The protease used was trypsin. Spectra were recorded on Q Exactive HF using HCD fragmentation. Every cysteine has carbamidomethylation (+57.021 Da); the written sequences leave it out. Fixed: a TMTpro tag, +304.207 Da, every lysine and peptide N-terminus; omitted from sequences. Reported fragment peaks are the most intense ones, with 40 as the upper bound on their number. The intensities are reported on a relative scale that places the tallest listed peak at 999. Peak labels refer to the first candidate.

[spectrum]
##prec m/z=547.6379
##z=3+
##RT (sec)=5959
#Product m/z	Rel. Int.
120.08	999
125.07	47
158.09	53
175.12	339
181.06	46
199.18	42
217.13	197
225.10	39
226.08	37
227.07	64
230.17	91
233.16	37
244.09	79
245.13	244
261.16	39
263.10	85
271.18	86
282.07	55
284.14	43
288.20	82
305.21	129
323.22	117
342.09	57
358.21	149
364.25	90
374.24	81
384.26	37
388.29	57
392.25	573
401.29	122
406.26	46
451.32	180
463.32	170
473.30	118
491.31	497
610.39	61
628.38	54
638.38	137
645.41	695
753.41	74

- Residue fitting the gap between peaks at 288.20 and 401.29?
  The gap is 113.09, which matches leucine or isoleucine (L/I), residue mass 113.08.

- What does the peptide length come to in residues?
  Its length is 11 residues.

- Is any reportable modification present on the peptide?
  No.

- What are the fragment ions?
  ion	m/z
imm F	120.08
y(1)-NH3	158.09
y(1)	175.12
internal-PF-CO	217.13
internal-FL-CO	233.16
internal-DQ	244.09
internal-PF	245.13
internal-FL	261.16
internal-FD	263.10
y(2)-NH3	271.18
y(2)	288.20
intact tag	305.21
internal-PFL	358.21
a(1)	364.25
y(3)-NH3	384.26
b(1)	392.25
y(3)	401.29
a(2)	463.32
b(2)-H2O	473.30
b(2)	491.31
a(3)	610.39
y(5)-NH3	628.38
b(3)	638.38
y(5)	645.41
b(4)	753.41

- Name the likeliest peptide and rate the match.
  SVFDQDPFLLR (firm, 99%)

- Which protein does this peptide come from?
  UDP-glucuronosyltransferase 1A1 (Ugt1a1, Q64550), residues 100 to 110.